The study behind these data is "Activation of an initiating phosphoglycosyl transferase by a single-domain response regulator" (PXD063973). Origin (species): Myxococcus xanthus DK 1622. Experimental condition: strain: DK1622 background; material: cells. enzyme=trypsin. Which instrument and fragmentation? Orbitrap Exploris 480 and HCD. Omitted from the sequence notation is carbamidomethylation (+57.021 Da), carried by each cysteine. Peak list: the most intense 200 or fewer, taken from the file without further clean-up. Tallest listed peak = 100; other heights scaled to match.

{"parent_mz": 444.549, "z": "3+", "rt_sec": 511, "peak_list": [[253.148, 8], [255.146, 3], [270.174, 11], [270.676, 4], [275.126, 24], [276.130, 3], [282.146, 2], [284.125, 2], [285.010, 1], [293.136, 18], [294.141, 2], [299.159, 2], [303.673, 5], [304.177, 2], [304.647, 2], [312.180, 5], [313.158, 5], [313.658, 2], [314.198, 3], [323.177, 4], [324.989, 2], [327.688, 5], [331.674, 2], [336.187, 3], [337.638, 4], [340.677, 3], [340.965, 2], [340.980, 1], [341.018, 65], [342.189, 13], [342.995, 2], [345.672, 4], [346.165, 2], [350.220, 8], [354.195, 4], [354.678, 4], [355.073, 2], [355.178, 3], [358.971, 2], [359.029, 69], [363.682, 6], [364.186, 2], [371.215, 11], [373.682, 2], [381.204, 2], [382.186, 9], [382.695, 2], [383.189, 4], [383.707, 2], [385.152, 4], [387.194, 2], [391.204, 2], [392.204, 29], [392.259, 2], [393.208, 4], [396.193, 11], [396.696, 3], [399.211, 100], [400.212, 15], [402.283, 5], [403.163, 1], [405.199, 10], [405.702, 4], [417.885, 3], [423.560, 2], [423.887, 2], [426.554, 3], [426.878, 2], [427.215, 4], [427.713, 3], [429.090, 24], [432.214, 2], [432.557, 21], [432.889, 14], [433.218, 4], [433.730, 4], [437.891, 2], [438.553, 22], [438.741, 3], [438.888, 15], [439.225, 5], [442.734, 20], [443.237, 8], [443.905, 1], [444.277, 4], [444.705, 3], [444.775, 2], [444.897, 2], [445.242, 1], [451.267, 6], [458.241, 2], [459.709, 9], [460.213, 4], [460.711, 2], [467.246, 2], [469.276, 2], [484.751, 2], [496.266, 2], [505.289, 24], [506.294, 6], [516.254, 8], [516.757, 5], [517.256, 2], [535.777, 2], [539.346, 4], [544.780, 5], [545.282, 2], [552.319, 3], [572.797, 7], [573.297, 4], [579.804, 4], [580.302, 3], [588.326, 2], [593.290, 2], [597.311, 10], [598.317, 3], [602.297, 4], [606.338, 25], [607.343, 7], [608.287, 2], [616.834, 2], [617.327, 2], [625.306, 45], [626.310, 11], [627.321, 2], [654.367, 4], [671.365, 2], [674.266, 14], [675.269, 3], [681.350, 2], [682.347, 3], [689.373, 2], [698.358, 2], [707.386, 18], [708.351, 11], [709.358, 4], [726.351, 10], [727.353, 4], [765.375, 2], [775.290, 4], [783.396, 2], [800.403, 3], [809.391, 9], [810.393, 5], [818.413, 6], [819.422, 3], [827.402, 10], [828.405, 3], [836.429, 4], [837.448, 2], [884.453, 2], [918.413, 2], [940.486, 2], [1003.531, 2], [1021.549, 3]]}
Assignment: QDGFTEDHKVR (high, 90%)
Elemental formula: C56H86N18O20
Calculated monoisotopic mass: 1330.6266 Da
Share of listed intensity explained: 15%
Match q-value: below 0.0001
From protein: Type II/IV secretion system protein (MXAN_3107, Q1D7R3)
Residues: 554-564
Observed mass: 1330.625 Da
Residues whose order the peaks leave open: G3-F4, K9-R11
Peak assignments:
ion	m/z
y4²⁺	270.174
y4²⁺ isotope	270.676
y5²⁺	327.688
y6²⁺	392.204
y3	402.283
y7-H2O²⁺	433.730
precursor-H2O³⁺	438.553
precursor-H2O³⁺ isotope	438.888
precursor-H2O³⁺ 2nd isotope	439.225
y7²⁺	442.734
y7²⁺ isotope	443.237
y9-H2O²⁺	535.777
y4	539.346
y9²⁺	544.780
y9²⁺ isotope	545.282
y10-H2O²⁺	593.290
y10²⁺	602.297
y5	654.367
b7-H2O	775.290
y6	783.396
y7	884.453